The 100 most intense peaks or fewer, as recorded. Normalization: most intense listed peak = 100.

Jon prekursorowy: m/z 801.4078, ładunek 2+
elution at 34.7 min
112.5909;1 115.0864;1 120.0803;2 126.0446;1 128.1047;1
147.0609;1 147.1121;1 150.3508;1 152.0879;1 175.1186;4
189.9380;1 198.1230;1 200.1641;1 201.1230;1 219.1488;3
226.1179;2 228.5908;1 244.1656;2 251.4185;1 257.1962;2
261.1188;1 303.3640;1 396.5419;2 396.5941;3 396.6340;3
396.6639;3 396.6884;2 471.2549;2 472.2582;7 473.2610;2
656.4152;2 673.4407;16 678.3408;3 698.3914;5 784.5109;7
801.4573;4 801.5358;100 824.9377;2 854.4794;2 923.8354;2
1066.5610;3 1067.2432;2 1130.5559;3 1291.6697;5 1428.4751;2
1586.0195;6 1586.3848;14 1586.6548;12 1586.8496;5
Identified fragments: y1 +R (175.1186), y6 (698.3914), y8 +GV (854.4794), y10 +EM[Oxidation] (1130.5559), y12^2+ +PQ (678.3408), b4 (472.2582), y10-CH4SO (1066.5610), y12-CH4SO (1291.6697), a2 (219.1488), immonium F (120.0803), b4 isotope (473.2610)
Proposed sequence: FVPQEM[Oxidation]GVHTVSVR - probable, 90%
PTMs: oxidation on M6 | Elemental formula: C70H112N20O21S | Calculated mass: 1600.8032 Da | Mass error: -1.3 ppm | Bonds covered: 5 of 13 | Residues the ladder does not order: F1-V2, P3-Q4, E5-M6, G7-V8, H9-V13

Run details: Organism: Schistosoma mansoni. enzyme=trypsin. What were the spectra measured on? Q Exactive HF.